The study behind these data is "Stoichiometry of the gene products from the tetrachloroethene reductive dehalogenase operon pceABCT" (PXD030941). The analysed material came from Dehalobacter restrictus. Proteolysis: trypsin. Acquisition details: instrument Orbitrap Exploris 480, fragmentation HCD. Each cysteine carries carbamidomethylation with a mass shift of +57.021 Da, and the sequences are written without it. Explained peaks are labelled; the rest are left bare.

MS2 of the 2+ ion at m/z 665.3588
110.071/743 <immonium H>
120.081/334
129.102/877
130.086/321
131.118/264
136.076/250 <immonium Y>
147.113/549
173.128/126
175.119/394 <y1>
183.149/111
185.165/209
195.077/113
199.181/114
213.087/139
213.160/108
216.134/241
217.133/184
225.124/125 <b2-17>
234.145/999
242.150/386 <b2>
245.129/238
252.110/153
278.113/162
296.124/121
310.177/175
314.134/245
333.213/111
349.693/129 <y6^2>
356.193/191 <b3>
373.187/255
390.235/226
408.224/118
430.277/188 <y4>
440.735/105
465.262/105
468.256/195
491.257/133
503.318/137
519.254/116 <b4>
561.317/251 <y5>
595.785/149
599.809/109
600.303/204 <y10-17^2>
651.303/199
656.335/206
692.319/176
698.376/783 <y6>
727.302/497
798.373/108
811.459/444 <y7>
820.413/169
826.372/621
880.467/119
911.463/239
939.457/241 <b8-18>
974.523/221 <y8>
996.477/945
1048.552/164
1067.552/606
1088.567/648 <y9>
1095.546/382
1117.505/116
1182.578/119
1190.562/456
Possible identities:
  LQNYIHMGVVR (prob. 0.99)
Monoisotopic mass: 1328.7023 Da
Error: +0.5 ppm
Cleavages seen: 7 of 10
Taxon: Dehalobacter restrictus
Measured neutral mass: 1328.703 Da